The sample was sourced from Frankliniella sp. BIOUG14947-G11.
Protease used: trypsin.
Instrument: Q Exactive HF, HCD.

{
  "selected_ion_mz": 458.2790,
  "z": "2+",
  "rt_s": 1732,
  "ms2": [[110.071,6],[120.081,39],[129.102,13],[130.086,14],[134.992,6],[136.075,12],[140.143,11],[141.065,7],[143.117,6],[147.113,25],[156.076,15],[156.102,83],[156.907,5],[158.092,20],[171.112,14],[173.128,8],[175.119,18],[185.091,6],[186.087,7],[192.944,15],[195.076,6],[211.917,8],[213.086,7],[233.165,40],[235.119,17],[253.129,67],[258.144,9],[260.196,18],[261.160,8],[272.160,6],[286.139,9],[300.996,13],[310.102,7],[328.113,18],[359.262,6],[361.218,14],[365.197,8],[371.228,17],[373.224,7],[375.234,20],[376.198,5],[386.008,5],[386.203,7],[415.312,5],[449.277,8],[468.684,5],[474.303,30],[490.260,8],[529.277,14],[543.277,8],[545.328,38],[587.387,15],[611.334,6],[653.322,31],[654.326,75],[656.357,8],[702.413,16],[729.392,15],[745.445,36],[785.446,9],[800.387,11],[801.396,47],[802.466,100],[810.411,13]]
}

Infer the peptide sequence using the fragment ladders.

Precursor m/z = 458.2790, charge = 2+, neutral mass = 914.543 Da.

With water plus a proton (19.018) as the starting point, the y ladder from the C-terminus reads:
y1 147.113: +128.095 = K
y2 260.196: +113.083 = L/I
y3 359.262: +99.066 = V
y? 545.328: +186.066 = maybe W, or A + D, or E + G; order not shown
y? 745.445: +200.117 = maybe L/I + S, or T + V; order not shown
y? 802.466: +57.021 = G
Subtracting the last y ion from MH+: 113.08 = L/I

In the b series, reading runs from the N-terminus and begins at a proton (1.007):
b2 171.112: +170.105 = maybe A + V, or G + L/I; order not shown
b? 371.228: +200.116 = maybe L/I + S, or T + V; order not shown
b? 656.357: +285.129 = maybe E + R, or V + W; order not shown
Delta (MH+ - H2O - last b): 241.18 = maybe K + L/I; order not shown

Partial sequence: LG[200.116][186.066]VLK. I and L are not distinguished.

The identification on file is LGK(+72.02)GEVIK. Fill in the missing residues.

- K(+72.02): calculated 200.116, observed 200.116
- GE: calculated 186.064, observed 186.066
The whole peptide comes to 914.544 Da, against 914.543 measured.

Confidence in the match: 90%
Assignments:
129.102 → y1-H2O
130.086 → y1-NH3
143.117 → a2
147.113 → y1
171.112 → b2
260.196 → y2
286.139 → internal GEV
359.262 → y3
371.228 → b3
373.224 → y6++
449.277 → precursor-H2O++
545.328 → y5
656.357 → b6
745.445 → y6
785.446 → y7-NH3
802.466 → y7